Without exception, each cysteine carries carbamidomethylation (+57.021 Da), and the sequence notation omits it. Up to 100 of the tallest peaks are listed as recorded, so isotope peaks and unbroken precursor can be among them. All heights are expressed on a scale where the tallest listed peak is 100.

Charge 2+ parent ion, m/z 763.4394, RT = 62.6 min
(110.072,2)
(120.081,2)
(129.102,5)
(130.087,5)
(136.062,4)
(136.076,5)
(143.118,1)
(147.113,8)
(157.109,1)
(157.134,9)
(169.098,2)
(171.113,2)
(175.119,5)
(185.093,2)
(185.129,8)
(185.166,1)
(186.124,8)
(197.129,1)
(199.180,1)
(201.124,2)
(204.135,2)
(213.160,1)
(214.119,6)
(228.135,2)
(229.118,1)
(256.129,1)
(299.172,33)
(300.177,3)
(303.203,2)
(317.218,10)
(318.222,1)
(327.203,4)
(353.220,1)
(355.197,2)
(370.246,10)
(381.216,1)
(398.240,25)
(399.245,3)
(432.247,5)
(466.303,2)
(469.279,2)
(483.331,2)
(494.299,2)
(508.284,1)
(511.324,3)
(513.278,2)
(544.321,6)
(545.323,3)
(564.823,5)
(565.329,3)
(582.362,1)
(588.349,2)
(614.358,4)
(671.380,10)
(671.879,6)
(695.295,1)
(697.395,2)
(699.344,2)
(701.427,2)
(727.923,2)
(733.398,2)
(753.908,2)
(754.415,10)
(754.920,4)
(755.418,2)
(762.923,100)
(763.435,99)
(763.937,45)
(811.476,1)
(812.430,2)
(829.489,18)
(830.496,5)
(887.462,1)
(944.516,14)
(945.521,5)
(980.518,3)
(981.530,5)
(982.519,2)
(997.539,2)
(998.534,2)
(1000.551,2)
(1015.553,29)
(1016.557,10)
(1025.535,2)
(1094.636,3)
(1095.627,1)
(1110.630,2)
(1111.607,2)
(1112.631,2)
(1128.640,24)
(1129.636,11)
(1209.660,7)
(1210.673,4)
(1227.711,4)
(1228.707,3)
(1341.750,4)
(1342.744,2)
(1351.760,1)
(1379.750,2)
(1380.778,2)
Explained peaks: 147.11 is y1; 317.22 is y3; 432.25 is y4; 588.35 is y5; 701.43 is y6; 829.49 is y8; 944.52 is y9; 1015.55 is y10; 508.28 is y10++; 1128.64 is y11; 564.82 is y11++; 1227.71 is y12; 614.36 is y12++; 1341.75 is y13; 671.38 is y13++; 727.92 is y14++; 185.13 is b2; 299.17 is b3; 398.24 is b4; 511.32 is b5; 582.36 is b6; 697.40 is b7; 754.42 is b8; 1094.64 is b11; 1209.66 is b12; 1379.75 is b14; 129.10 is y1-H2O; 130.09 is y1-NH3; 811.48 is y8-H2O; 997.54 is y10-H2O; 1110.63 is y11-H2O; 1111.61 is y11-NH3; 381.22 is b4-NH3; 494.30 is b5-NH3; 157.13 is a2; 370.25 is a4; 483.33 is a5; 763.44 is precursor++; 143.12 is int GI-CO; 171.11 is int GI; 185.17 is int VL-CO; 186.12 is int NV-CO; 213.16 is int VL; 214.12 is int NV; 228.14 is int IN; 327.20 is int INV; 300.18 is b3 13C; 318.22 is y3 13C; 399.25 is b4 13C; 565.33 is y11++ 13C; 671.88 is y13++ 13C; 755.42 is b8 13C; 763.94 is precursor++ 13C; 830.50 is y8 13C; 945.52 is y9 13C; 998.53 is y10-H2O 13C; 1016.56 is y10 13C; 1129.64 is y11 13C; 1210.67 is b12 13C; 1228.71 is y12 13C; 1342.74 is y13 13C
Proposed sequence: AINVLADGAIRDGIK (prob. 99%)
Mods: none
Monoisotopic mass: 1524.8624 Da
Matched intensity: 73%
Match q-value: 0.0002
Observed mass: 1524.864 Da

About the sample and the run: The biological source of the sample is Methylocystis hydrogenophila. Sample details: strain: SC2; material: cells. The digestion used trypsin. What were the spectra measured on? Q Exactive.